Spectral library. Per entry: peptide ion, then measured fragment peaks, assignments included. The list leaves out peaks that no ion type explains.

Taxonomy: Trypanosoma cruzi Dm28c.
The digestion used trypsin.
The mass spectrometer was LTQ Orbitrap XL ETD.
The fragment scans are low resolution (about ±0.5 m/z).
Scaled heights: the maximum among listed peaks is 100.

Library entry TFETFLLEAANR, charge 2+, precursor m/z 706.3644
221.10 13 a2+
289.11 14 y2+
360.18 19 y3+ or b3-H2O+
431.22 53 y4+
461.21 30 b4-H2O+
543.27 10 y5-NH3+
560.26 80 y5+
561.29 20 y5+ iso1
608.29 30 b5-H2O+
626.26 18 b5+
673.36 100 y6+
674.54 26 y6+ iso1
721.27 29 b6-H2O+
739.39 16 b6+
786.43 65 y7+
787.43 25 y7+ iso1
834.36 33 b7-H2O+
835.34 12 b7-H2O+ iso1
852.41 23 b7+
853.48 10 b7+ iso1
933.46 27 y8+
934.52 11 y8+ iso1
963.48 20 b8-H2O+
981.45 25 b8+
1034.53 33 y9+
1035.57 10 y9+ iso1
1052.53 13 b9+
1123.55 23 b10+
1124.60 16 b10+ iso1
1163.56 24 y10+
1164.57 10 y10+ iso1
Probability: 99%

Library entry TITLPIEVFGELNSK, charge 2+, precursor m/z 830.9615
298.20 9 b3-H2O+
316.18 6 b3+
348.26 4 y3+
401.28 3 a4+
411.33 16 b4-H2O+
429.28 5 b4+
461.35 4 y4+
590.47 3 y5+
607.83 3 y11-H2O++
617.01 28 y11++
647.39 16 y6+
648.32 4 y6+ iso1
673.58 7 y12++
724.13 5 y13++
750.42 3 b7-H2O+
794.48 21 y7+
795.55 6 y7+ iso1
893.51 8 y8+
894.48 4 y8+ iso1
996.63 3 b9-H2O+
1022.56 10 y9+
1023.56 5 y9+ iso1
1135.75 4 y10+
1136.87 3 y10+ iso1
1214.65 4 y11-H2O+
1215.57 5 y11-NH3+
1232.65 100 y11+
1233.61 51 y11+ iso1
1345.69 6 y12+
1346.62 4 y12+ iso1
1446.75 10 y13+
1447.82 9 y13+ iso1
Probability: 99%

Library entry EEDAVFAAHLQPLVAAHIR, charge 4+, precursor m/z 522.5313
284.34 7 y5++
356.13 17 b3-H2O+
419.03 10 y11+++
425.46 18 y3+
426.33 5 y3+ iso1
427.17 59 b4-H2O+
428.15 14 b4-H2O+ iso1
438.77 10 y8++
442.67 20 y12+++
466.50 37 y13+++
496.35 15 y4+
548.60 100 y15+++
559.65 5 y10++
567.39 23 y5+
568.40 6 y5+ iso1
572.12 18 y16+++
610.67 31 y17+++
628.18 5 y11++
663.49 6 y12++
666.44 20 y6+
667.49 7 y6+ iso1
Probability: 99%